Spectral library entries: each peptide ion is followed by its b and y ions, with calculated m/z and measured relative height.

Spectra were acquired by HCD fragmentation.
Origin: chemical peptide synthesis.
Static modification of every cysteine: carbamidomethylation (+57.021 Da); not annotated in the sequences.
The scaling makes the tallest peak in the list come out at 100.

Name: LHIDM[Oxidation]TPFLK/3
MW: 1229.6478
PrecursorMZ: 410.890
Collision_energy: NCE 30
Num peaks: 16
147.113 39 y1
240.134 5 b4(2+)
251.150 84 b2
252.663 31 y4(2+)
260.197 50 y2
313.652 7 b5(2+)
364.176 2 b6(2+)
364.234 19 b3
407.265 35 y3
479.261 62 b4
504.318 100 y4
605.366 8 y5
626.297 19 b5
727.344 3 b6
752.401 1 y6
867.428 1 y7

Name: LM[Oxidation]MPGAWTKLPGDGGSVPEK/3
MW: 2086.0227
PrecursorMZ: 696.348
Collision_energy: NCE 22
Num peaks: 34
147.113 2 y1
187.108 1 y3(2+)
261.127 63 b2
373.208 9 y3
392.167 40 b3
471.730 32 y10(2+)
516.754 5 b9(2+)
528.272 4 y11(2+)
546.241 1 b5
559.309 10 y5
573.296 27 b10(2+)
592.320 2 y12(2+)
616.330 1 y6
617.279 5 b6
621.822 3 b11(2+)
642.843 6 y13(2+)
650.333 2 b12(2+)
673.352 6 y7
707.846 4 b13(2+)
735.883 9 y14(2+)
771.402 2 y15(2+)
788.378 2 y8
799.912 5 y16(2+)
803.358 3 b7
845.400 4 y9
848.439 100 y17(2+)
857.918 2 b17(2+)
904.406 3 b8
913.959 64 y18(2+)
942.453 33 y10
987.477 5 y19(2+)
1032.500 3 b9
1055.537 3 y11
1145.585 6 b10

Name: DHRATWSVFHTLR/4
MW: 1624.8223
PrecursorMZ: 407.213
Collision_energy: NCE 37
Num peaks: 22
175.119 62 y1
205.101 24 b3(2+)
240.619 2 b4(2+)
253.093 22 b2
263.658 36 y4(2+)
288.203 30 y2
291.143 5 b5(2+)
337.193 9 y5(2+)
384.183 8 b6(2+)
389.251 100 y3
409.194 8 b3
427.699 14 b7(2+)
430.243 2 y7(2+)
480.231 5 b4
526.310 64 y4
581.279 12 b5
673.378 45 y5
767.358 2 b6
772.446 6 y6
854.390 10 b7
859.478 14 y7
953.459 7 b8

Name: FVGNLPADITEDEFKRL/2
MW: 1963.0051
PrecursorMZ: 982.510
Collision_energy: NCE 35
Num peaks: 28
132.102 1 y1
247.144 24 b2
288.203 5 y2
304.166 7 b3
416.298 3 y3
418.208 17 b4
519.267 1 y8(2+)
531.293 13 b5
563.366 7 y4
575.809 1 y9(2+)
628.345 1 b6
633.322 1 y10(2+)
668.841 1 y11(2+)
692.409 19 y5
717.367 16 y12(2+)
773.909 3 y13(2+)
807.436 8 y6
814.409 1 b8
859.441 1 y15(2+)
936.479 6 y7
1037.526 21 y8
1150.610 20 y9
1265.637 11 y10
1336.674 11 y11
1433.727 100 y12
1546.811 5 y13
1660.854 1 y14
1717.875 5 y15